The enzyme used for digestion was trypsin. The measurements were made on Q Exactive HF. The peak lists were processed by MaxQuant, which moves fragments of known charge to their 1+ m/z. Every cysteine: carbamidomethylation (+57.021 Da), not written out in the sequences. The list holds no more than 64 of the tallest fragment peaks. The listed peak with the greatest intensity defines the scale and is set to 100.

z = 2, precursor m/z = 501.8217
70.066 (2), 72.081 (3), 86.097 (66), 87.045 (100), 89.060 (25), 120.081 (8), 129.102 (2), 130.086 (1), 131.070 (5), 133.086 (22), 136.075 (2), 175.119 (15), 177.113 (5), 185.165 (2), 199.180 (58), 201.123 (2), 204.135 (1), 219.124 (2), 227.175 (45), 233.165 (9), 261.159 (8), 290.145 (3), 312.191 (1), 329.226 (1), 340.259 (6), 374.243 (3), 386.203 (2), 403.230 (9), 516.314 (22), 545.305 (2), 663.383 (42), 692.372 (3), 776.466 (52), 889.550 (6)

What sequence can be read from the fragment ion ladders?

Neutral mass 1001.629 Da (precursor m/z 501.8217, 2+).

y ladder as read from the C-terminus, with water plus a proton (19.018) as the base:
y1 175.119: +156.101 = R
y2 290.145: +115.026 = D
y3 403.230: +113.085 = L/I
y4 516.314: +113.084 = L/I
y5 663.383: +147.069 = F
y6 776.466: +113.083 = L/I
y7 889.550: +113.084 = L/I
End of the y ladder to MH+: 113.09 = L/I

b series read N-terminus first; origin at a proton (1.007):
b2 227.175: +226.168 = tentatively L/I + L/I
b3 340.259: +113.084 = L/I

So the match is LLLFILDR, and its mass works out to 1001.627 Da. The mass differences alone cannot distinguish L from I.

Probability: 0.99
Peak identities: 175.119: y1 | 290.145: y2 | 403.230: y3 | 516.314: y4 | 663.383: y5 | 776.466: y6 | 889.550: y7 | 227.175: b2 | 340.259: b3 | 386.203: y3-NH3 | 199.180: a2 | 233.165: int LF-CO | 261.159: int LF | 374.243: int LLF | 86.097: imm L/I | 120.081: imm F